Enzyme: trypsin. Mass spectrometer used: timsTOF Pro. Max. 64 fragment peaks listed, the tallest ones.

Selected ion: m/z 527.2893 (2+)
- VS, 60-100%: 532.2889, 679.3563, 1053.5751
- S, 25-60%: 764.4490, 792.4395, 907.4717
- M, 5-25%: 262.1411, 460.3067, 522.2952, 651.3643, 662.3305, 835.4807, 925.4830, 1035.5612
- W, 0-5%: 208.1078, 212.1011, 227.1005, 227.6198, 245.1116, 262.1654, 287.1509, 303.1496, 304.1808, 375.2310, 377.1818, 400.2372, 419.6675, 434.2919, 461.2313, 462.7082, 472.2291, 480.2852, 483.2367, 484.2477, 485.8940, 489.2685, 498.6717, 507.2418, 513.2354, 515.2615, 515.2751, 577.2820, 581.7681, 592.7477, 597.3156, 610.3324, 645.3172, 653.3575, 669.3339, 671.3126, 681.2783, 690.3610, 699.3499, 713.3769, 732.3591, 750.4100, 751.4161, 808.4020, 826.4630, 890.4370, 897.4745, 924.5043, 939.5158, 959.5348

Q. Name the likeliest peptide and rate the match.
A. RFLDFIDK
Confidence: 99%

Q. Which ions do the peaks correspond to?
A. [(245.1116, "y2-NH3+"), (262.1411, "y2+"), (287.1509, "b2-NH3+"), (304.1808, "b2+"), (375.2310, "y3+"), (400.2372, "b3-NH3+"), (515.2615, "b4-NH3+"), (522.2952, "y4+"), (532.2889, "b4+"), (651.3643, "a5+"), (662.3305, "b5-NH3+"), (679.3563, "b5+"), (750.4100, "y6+"), (764.4490, "a6+"), (792.4395, "b6+"), (890.4370, "b7-NH3+"), (897.4745, "y7+"), (907.4717, "b7+"), (1053.5751, "precursor+")]